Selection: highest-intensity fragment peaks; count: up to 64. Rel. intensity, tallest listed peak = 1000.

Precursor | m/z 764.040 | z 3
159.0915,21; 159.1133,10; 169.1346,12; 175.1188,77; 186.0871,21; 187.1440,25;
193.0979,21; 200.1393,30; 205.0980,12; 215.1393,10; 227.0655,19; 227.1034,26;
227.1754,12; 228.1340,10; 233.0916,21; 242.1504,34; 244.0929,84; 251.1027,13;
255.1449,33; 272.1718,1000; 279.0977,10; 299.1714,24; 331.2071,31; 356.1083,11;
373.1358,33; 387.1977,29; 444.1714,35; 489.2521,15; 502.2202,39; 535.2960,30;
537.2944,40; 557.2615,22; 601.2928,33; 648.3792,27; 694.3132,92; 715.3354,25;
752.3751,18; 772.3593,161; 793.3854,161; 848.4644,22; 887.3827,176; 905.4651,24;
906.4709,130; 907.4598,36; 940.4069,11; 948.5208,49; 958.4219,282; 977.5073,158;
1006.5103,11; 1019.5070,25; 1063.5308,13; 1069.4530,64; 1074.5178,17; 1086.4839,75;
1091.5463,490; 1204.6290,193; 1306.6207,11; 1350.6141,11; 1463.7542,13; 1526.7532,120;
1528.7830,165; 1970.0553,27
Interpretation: DQEAIHVLANIQADGNVDDPR
Assignment confidence: 99%
Chemical formula: C95H152N30O36
Bond coverage: 19 of 20
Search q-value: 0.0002
Source protein: Major facilitator superfamily (MFS) profile domain-containing protein (SMACR_03626, A0A8S9A5Y1)
Residues: 208-228
Species: Sordaria macrospora
Measured neutral mass: 2289.098 Da
Explained peaks:
175.1188,y1
186.0871,internal AN
200.1393,internal NI-CO
227.0655,b2-NH3
228.1340,internal NI
242.1504,internal IQ
244.0929,b2
255.1449,y2-NH3
272.1718,y2
299.1714,internal LAN
356.1083,b3-NH3
373.1358,b3
387.1977,y3
444.1714,b4
489.2521,b9++
502.2202,y4
557.2615,b5
601.2928,y5
694.3132,b6
715.3354,y6
772.3593,y7
793.3854,b7
887.3827,y8
906.4709,b8
940.4069,y9-H2O
958.4219,y9
977.5073,b9
1069.4530,y10-NH3
1074.5178,b10-NH3
1086.4839,y10
1091.5463,b10
1204.6290,b11

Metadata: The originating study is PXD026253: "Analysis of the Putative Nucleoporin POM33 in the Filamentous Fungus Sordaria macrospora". Origin (species): Sordaria macrospora. Sample details: material: mycelium; medium: biomalt maize medium (BMM), liquid; time: 3 days growth; extract: anti-TagRFP-T pulldown, in-gel tryptic digest. Enzyme: trypsin. The mass spectrometer was Q Exactive HF. The software merged each recognised isotope cluster into one peak at charge 1.